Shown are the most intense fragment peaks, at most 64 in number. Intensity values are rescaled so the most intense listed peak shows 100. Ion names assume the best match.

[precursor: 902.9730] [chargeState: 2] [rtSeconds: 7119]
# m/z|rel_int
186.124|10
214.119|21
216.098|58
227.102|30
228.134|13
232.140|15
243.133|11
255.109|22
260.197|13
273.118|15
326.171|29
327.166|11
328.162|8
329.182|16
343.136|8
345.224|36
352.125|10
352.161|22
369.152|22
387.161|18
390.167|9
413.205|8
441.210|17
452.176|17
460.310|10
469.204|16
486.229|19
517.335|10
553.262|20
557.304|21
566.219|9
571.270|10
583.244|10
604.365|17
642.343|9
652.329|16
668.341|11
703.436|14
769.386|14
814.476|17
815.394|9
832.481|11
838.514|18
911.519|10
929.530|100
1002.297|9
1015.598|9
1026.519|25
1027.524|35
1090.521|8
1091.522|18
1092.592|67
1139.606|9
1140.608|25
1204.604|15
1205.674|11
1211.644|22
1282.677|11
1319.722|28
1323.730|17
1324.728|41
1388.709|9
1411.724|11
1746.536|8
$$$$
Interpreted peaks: 929.530: y9, 1092.592: y10, 326.171: int PEV, 1319.722: y12, 255.109: b3-H2O, 369.152: b4-H2O, 486.229: b5, 387.161: b4, 604.365: y6, 469.204: b5-NH3, 273.118: b3, 703.436: y7, 260.197: y2, 1205.674: y11, 832.481: y8, 517.335: y5, 571.270: int PEVSGT, 911.519: y9-H2O, 460.310: y4, 583.244: b6-NH3, 390.167: int YPE, 413.205: int PEVS, 328.162: int NVN
Leading candidate: NGTNVNIYPEVSGTVLK
Match probability: 99%
Not ruled out: none in contention
Modified residues: none; Molecular formula: C79H129N21O27; Calculated monoisotopic mass: 1803.9367 Da; Matched intensity: 40%; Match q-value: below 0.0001; Taxon: Chlorobaculum tepidum
Looks chimeric with: SQIEAALGTVM[Oxidation]EPDLGR/2 at m/z 901.95, with 216.098: b2, 232.140: y2, 329.182: b3, 345.224: y3, 557.304: y5, 1090.521: y10

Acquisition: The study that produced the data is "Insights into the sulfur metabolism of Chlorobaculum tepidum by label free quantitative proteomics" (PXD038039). Sampled organism(s): Chlorobaculum tepidum TLS. The sample: material: whole cell lysate; time: 40 hours post incubation. Peptides were produced with trypsin as the protease. Method used for fragmentation: HCD.